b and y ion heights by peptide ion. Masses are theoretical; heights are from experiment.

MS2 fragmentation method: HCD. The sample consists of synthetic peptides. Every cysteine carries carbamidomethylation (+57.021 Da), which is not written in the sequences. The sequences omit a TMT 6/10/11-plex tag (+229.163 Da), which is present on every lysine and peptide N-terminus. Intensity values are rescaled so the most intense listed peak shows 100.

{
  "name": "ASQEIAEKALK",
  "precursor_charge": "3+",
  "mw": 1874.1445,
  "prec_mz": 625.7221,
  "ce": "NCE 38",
  "peakList": [[301.207,55,"b1"],[376.276,100,"y1"],[388.239,23,"b2"],[459.331,64,"y4 2+"],[489.360,41,"y2"],[516.298,25,"b3"],[523.852,28,"y5 2+"],[559.371,46,"y6 2+"],[560.397,56,"y3"],[645.341,72,"b4"],[658.385,45,"b8 2+"],[680.434,25,"y8 2+"],[693.903,43,"b9 2+"],[744.464,12,"y9 2+"],[750.445,36,"b10 2+"],[758.425,38,"b5"],[787.980,63,"y10 2+"],[829.462,28,"b6"],[958.504,33,"b7"],[1046.697,10,"y5"],[1117.734,14,"y6"]]
}

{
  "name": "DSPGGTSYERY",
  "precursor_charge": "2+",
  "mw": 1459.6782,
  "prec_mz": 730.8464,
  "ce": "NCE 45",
  "peakList": [[182.081,8,"y1"],[338.182,32,"y2"],[345.197,100,"b1"],[432.229,40,"b2"],[438.198,1,"y7 2+"],[467.225,6,"y3"],[529.282,1,"b3"],[586.303,13,"b4"],[630.288,3,"y4"],[640.309,3,"b10 2+"],[643.325,18,"b5"],[717.320,3,"y5"],[744.373,12,"b6"],[818.368,1,"y6"],[831.405,13,"b7"],[875.389,2,"y7"],[932.411,4,"y8"],[994.468,3,"b8"],[1029.464,7,"y9"],[1116.496,15,"y10"],[1123.510,3,"b9"]]
}

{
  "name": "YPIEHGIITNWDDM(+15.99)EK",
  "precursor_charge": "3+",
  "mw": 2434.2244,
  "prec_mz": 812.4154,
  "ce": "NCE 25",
  "peakList": [[376.276,18,"y1"],[393.234,10,"b1"],[435.240,20,"b5 2+"],[463.750,100,"b6 2+"],[505.318,10,"y2"],[520.292,94,"b7 2+"],[534.747,7,"y6 2+"],[576.834,79,"b8 2+"],[591.769,4,"y7 2+"],[603.370,3,"b3"],[627.358,18,"b9 2+"],[642.292,3,"y8 2+"],[652.354,13,"y3"],[684.380,42,"b10 2+"],[698.834,2,"y9 2+"],[732.413,14,"b4"],[767.381,19,"y4"],[777.419,25,"b11 2+"],[783.887,3,"y11 2+"],[834.933,22,"b12 2+"],[852.417,4,"y12 2+"],[869.472,13,"b5"],[882.408,34,"y5"],[892.446,10,"b13 2+"],[926.493,3,"b6"],[1022.006,4,"y15 2+"],[1030.485,3,"b15 2+"],[1039.577,7,"b7"],[1068.487,14,"y6"],[1152.661,7,"b8"],[1182.530,12,"y7"],[1283.578,14,"y8"],[1396.662,6,"y9"],[1566.767,2,"y11"]]
}

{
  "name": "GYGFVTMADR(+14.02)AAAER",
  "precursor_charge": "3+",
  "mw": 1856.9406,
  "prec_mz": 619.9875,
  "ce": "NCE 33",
  "peakList": [[175.119,83,"y1"],[287.192,6,"b1"],[304.162,5,"y2"],[344.198,100,"y6 2+"],[375.199,4,"y3"],[401.712,3,"y7 2+"],[437.230,3,"y8 2+"],[446.236,12,"y4"],[450.255,6,"b2"],[502.751,2,"y9 2+"],[507.276,16,"b3"],[517.273,24,"y5"],[553.275,4,"y10 2+"],[602.809,6,"y11 2+"],[654.345,42,"b4"],[671.345,7,"b10 2+"],[687.390,7,"y6"],[704.854,13,"y13 2+"],[706.863,5,"b11 2+"],[742.382,7,"b12 2+"],[753.413,29,"b5"],[777.900,16,"b13 2+"],[786.385,7,"y14 2+"],[842.422,88,"b14 2+"],[854.461,20,"b6"],[985.501,5,"b7"],[1056.539,4,"b8"],[1171.566,23,"b9"]]
}

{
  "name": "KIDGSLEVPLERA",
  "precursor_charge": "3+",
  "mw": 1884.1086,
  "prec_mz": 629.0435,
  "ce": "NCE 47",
  "peakList": [[246.156,57,"y2"],[293.171,2,"y5 2+"],[294.218,32,"b1 2+"],[350.760,11,"b2 2+"],[375.199,10,"y3"],[408.273,100,"b3 2+"],[436.784,27,"b4 2+"],[480.300,74,"b5 2+"],[488.283,10,"y4"],[536.842,33,"b6 2+"],[585.336,35,"y5"],[601.363,53,"b7 2+"],[650.897,3,"b8 2+"],[684.404,20,"y6"],[700.512,3,"b2"],[813.446,5,"y7"],[815.539,8,"b3"],[872.561,3,"b4"],[926.531,2,"y8"],[959.593,7,"b5"],[1070.584,13,"y10"],[1185.611,2,"y11"],[1201.719,5,"b7"],[1298.695,2,"y12"]]
}

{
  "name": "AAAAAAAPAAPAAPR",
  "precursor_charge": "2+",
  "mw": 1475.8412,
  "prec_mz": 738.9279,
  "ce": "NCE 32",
  "peakList": [[175.119,6,"y1"],[272.172,13,"y2"],[301.207,49,"b1"],[343.209,4,"y3"],[372.244,46,"b2"],[443.282,53,"b3"],[511.299,20,"y5"],[514.319,52,"b4"],[582.336,4,"y6"],[585.356,47,"b5"],[653.373,3,"y7"],[656.393,56,"b6"],[727.430,100,"b7"],[750.426,80,"y8"],[821.463,30,"y9"],[892.500,30,"y10"],[895.520,6,"b9"],[963.537,32,"y11"],[966.557,16,"b10"],[1034.574,26,"y12"],[1105.611,20,"y13"],[1176.648,22,"y14"],[1205.684,3,"b13"]]
}

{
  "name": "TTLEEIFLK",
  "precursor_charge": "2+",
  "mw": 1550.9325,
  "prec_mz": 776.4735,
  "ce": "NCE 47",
  "peakList": [[331.218,62,"b1"],[376.276,85,"y1"],[432.266,71,"b2"],[489.360,26,"y2"],[545.350,30,"b3"],[636.428,31,"y3"],[674.392,80,"b4"],[749.512,11,"y4"],[803.435,100,"b5"],[878.555,5,"y5"],[916.519,18,"b6"],[1063.587,6,"b7"]]
}

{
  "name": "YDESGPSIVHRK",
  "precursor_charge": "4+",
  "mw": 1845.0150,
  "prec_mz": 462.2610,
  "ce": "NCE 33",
  "peakList": [[266.692,1,"y2 2+"],[335.222,5,"y3 2+"],[355.896,40,"y7 3+"],[374.903,6,"y8 3+"],[376.276,5,"y1"],[384.756,15,"y4 2+"],[393.234,9,"b1"],[441.298,21,"y5 2+"],[484.814,77,"y6 2+"],[508.260,54,"b2"],[533.340,100,"y7 2+"],[561.851,53,"y8 2+"],[605.367,23,"y9 2+"],[637.303,37,"b3"],[724.335,11,"b4"],[781.357,17,"b5"]]
}

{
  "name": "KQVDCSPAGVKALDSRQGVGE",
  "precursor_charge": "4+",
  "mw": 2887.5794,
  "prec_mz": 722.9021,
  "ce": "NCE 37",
  "peakList": [[205.082,12,"y2"],[294.218,12,"b1 2+"],[358.247,24,"b2 2+"],[407.781,12,"b3 2+"],[465.295,88,"b4 2+"],[545.310,18,"b5 2+"],[588.826,29,"b6 2+"],[620.032,18,"b11 3+"],[643.711,12,"b12 3+"],[672.871,12,"b8 2+"],[681.406,12,"b13 3+"],[694.888,6,"y11 2+"],[701.382,18,"b9 2+"],[719.748,88,"b14 3+"],[732.363,100,"y7"],[750.916,6,"b10 2+"],[772.933,6,"y13 2+"],[808.452,6,"y14 2+"],[847.390,6,"y8"],[856.978,24,"y15 2+"],[900.494,6,"y16 2+"],[929.582,6,"b4"],[960.474,6,"y9"],[980.510,18,"y17 2+"],[1031.512,12,"y10"],[1038.023,6,"y18 2+"]]
}